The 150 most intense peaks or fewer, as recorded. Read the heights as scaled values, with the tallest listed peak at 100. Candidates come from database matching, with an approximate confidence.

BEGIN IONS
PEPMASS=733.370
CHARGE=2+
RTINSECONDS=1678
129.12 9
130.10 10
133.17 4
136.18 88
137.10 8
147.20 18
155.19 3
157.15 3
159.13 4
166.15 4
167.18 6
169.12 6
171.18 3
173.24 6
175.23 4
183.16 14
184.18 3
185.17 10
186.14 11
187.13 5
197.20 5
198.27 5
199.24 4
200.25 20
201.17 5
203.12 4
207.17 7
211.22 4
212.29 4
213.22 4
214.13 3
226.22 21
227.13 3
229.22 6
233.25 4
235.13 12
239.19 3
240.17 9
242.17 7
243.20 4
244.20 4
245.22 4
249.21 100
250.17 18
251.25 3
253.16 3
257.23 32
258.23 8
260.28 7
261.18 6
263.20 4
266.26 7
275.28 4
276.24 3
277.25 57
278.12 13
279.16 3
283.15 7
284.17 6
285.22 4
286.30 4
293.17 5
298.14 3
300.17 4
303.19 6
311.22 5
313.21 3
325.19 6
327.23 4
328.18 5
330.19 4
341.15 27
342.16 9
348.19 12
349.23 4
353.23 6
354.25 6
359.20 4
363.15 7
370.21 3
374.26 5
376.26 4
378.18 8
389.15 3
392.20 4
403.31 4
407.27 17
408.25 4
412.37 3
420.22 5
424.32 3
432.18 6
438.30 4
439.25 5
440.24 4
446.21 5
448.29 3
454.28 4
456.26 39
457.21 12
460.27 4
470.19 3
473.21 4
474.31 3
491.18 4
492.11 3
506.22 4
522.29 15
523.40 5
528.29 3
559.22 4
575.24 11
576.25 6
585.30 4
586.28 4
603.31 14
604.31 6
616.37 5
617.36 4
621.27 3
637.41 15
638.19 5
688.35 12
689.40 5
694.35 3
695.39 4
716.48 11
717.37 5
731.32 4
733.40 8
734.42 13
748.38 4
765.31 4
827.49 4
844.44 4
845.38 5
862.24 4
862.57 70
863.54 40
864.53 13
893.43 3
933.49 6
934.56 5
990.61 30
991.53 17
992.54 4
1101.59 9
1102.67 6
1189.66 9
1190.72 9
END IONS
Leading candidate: LYAQGAPQDDFLK
Posterior probability: 0.99
Alternatives: none in contention
Modified residues: none; Matched intensity: 41%; Residues whose order the peaks leave open: L1-Y2, P7-Q8
Ions assigned: 129.12: y1-H2O | 130.10: y1-NH3 | 136.18: immonium Y | 147.20: y1 | 249.21: a2 | 260.28: y2 | 277.25: b2 | 330.19: b3-H2O | 348.19: b3 | 407.27: y3 | 408.25: y3 iso1 | 448.29: a4 | 522.29: y4 | 523.40: y4 iso1 | 637.41: y5 | 748.38: y6-NH3 | 862.57: y7 | 863.54: y7 iso1 | 933.49: y8 | 934.56: y8 iso1 | 990.61: y9 | 991.53: y9 iso1 | 1101.59: y10-NH3 | 1102.67: y10-NH3 iso1 | 1189.66: y11

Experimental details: Biological source: Apis mellifera. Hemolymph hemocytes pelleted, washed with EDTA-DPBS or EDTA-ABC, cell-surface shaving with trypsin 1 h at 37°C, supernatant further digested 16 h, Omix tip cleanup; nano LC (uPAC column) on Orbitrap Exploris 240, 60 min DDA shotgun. Recorded for this sample: material: hemocytes; extract: cell-surface tryptic shaving peptides. Enzyme used for proteolysis: trypsin. Spectra were acquired by HCD fragmentation; the instrument was Orbitrap Exploris 240. Fragment m/z values are accurate only to about 0.5.